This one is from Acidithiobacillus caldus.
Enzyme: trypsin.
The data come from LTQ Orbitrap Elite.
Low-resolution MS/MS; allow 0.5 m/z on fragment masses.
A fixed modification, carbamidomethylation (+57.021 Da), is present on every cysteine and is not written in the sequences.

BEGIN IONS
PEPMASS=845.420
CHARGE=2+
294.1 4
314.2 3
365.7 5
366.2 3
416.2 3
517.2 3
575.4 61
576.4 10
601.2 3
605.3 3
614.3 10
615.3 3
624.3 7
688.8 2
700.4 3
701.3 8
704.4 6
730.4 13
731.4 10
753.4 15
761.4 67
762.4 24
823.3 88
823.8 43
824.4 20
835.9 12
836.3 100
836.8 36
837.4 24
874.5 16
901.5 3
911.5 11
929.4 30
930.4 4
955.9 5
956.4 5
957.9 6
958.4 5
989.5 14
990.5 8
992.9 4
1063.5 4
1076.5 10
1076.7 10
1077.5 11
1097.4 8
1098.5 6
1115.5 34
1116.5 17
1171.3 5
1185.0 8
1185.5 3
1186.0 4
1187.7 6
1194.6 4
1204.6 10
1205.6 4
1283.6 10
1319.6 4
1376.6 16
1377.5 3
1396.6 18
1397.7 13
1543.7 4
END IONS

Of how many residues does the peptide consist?
It has 16 residues.

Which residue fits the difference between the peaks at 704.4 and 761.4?
The peaks are 57.0 apart, matching glycine (G) with residue mass 57.0.

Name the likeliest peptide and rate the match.
ALEGDQSDIGEPAIFK
Reliability: near certain

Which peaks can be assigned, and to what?
prec-18(2+) = 836.3, y7 = 761.4, y5 = 575.4, b11 = 1115.5, b9 = 929.4, y7 M+1 = 762.4, b14 = 1396.6, b11 M+1 = 1116.5, y8 = 874.5, y13 = 1376.6, y14(2+) = 753.4, y9 = 989.5, b14 M+1 = 1397.7, b9-18 = 911.5, y10 = 1076.5, b13 = 1283.6, b6 = 614.3, y5 M+1 = 576.4, y11 = 1204.6, b7 = 701.3, b11-18 = 1097.4, y9 M+1 = 990.5, y6 = 704.4, y11-17 = 1187.7, a10 = 958.4, y2 = 294.1, y11 M+1 = 1205.6, b15 = 1543.7, b9 M+1 = 930.4, y12 = 1319.6, b12-18 = 1194.6, b6 M+1 = 615.3, y13 M+1 = 1377.5, b3 = 314.2, y13(2+) = 688.8

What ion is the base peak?
That peak, m/z 836.3, is prec-18(2+): the whole peptide after loss of water.

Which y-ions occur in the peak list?
y2, y5, y6, y7, y8, y9, y10, y11, y12, y13 and y14.